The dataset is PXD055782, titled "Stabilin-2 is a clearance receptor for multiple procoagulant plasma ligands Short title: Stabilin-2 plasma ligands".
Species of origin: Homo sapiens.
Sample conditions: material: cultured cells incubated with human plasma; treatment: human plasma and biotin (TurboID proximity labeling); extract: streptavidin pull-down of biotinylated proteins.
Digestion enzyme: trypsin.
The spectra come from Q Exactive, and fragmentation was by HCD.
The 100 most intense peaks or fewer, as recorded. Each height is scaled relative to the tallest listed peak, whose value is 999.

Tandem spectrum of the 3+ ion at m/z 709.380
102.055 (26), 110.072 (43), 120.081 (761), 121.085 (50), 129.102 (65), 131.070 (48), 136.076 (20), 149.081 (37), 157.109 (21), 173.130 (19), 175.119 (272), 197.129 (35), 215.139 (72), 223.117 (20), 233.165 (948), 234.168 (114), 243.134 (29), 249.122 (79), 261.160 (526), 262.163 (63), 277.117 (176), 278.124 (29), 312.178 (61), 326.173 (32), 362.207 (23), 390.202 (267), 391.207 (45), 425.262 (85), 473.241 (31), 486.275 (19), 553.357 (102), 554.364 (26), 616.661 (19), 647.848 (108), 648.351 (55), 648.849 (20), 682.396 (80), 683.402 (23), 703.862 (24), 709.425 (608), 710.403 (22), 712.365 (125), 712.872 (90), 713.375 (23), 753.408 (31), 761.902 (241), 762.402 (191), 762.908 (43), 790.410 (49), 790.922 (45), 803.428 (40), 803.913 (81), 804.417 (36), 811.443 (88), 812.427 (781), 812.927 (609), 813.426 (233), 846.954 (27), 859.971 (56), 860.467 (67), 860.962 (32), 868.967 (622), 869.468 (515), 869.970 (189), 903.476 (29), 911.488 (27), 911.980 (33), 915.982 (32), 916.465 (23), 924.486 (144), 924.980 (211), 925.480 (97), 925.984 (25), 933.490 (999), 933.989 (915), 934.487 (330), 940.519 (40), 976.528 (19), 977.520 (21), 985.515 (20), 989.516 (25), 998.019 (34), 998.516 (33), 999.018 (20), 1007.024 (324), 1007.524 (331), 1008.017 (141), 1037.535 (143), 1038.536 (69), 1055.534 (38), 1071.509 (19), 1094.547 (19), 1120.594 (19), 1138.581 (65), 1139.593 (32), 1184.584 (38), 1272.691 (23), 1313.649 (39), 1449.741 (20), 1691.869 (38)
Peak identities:
mz,ion
175.119,y1+
312.178,y2+
425.262,y3+
553.357,y4+
682.396,y5+
811.443,y6+
1037.535,y8+
1138.581,y9+
647.848,y10++
712.365,y11++
761.902,y12++
812.427,y13++
868.967,y14++
933.490,y15++
1007.024,y16++
261.160,b2+
390.202,b3+
157.109,y1-H2O+
803.428,y13-H2O++
803.913,y13-NH3++
924.486,y15-H2O++
924.980,y15-NH3++
998.019,y16-H2O++
233.165,a2+
362.207,a3+
197.129,internal LT-H2O
215.139,internal LT
243.134,internal EL
249.122,internal FE-CO
277.117,internal FE
102.055,Imm-E
110.072,Imm-H
120.081,Imm-F
121.085,Imm-F iso1
234.168,a2+ iso1
262.163,b2+ iso1
391.207,b3+ iso1
554.364,y4+ iso1
648.351,y10++ iso1
648.849,y10++ iso2
683.402,y5+ iso1
712.872,y11++ iso1
713.375,y11++ iso2
762.402,y12++ iso1
762.908,y12++ iso2
804.417,y13-NH3++ iso1
812.927,y13++ iso1
813.426,y13++ iso2
869.468,y14++ iso1
869.970,y14++ iso2
925.480,y15-NH3++ iso1
925.984,y15-NH3++ iso2
933.989,y15++ iso1
934.487,y15++ iso2
998.516,y16-H2O++ iso1
999.018,y16-H2O++ iso2
1007.524,y16++ iso1
1008.017,y16++ iso2
1038.536,y8+ iso1
1139.593,y9+ iso1
Top hit: LFELTVERTPEEEKLHR (prob. 99%)
PTMs: none
Theoretical neutral mass: 2125.1168 Da
Matched intensity: 87%
Bond coverage: 15 of 16
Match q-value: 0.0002
Organism: Homo sapiens
Order taken from the database: P10-E11